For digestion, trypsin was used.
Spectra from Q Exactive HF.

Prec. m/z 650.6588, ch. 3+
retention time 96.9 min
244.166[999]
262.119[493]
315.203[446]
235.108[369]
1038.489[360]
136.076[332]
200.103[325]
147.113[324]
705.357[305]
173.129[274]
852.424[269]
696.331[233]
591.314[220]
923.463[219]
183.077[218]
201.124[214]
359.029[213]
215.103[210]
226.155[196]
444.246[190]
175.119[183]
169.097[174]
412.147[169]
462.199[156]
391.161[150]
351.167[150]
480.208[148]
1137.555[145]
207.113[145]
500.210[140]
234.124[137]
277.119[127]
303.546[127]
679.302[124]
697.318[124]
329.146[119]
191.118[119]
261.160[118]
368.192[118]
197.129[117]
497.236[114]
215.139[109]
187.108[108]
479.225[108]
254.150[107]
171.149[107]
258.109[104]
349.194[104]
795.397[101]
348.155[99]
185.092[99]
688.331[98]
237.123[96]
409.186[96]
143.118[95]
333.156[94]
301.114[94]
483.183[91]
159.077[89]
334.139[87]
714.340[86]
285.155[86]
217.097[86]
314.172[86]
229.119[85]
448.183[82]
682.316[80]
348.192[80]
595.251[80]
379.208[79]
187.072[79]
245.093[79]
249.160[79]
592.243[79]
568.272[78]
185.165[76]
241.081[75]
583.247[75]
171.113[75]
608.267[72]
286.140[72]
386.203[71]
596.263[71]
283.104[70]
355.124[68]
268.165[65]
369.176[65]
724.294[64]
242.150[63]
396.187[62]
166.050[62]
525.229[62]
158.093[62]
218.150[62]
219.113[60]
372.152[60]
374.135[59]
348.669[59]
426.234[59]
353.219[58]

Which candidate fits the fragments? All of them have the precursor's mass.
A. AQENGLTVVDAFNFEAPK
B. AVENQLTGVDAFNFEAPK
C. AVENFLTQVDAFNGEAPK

AQENGLTVVDAFNFEAPK (A).

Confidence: secure, 99%
Annotated peaks:
147.113 → y1
183.077 → b2-NH3
200.103 → b2
226.155 → y2-H2O
244.166 → y2
283.104 → internal ENG-H2O
285.155 → internal NGL
286.140 → internal VDA
301.114 → internal ENG
314.172 → internal VVD
315.203 → y3
329.146 → b3
333.156 → internal AFN
334.139 → internal DAF
348.155 → internal FEA
372.152 → internal QEN
386.203 → internal NGLT
391.161 → internal NFE
409.186 → internal FNF
426.234 → y4-H2O
444.246 → y4
448.183 → internal DAFN
462.199 → internal NFEA
483.183 → b5-NH3
500.210 → b5
591.314 → y5
596.263 → b6-NH3
688.331 → y6-NH3
696.331 → b7-H2O
697.318 → b7-NH3
705.357 → y6
714.340 → b7
795.397 → b8-H2O
852.424 → y7
923.463 → y8
1038.489 → y9
1137.555 → y10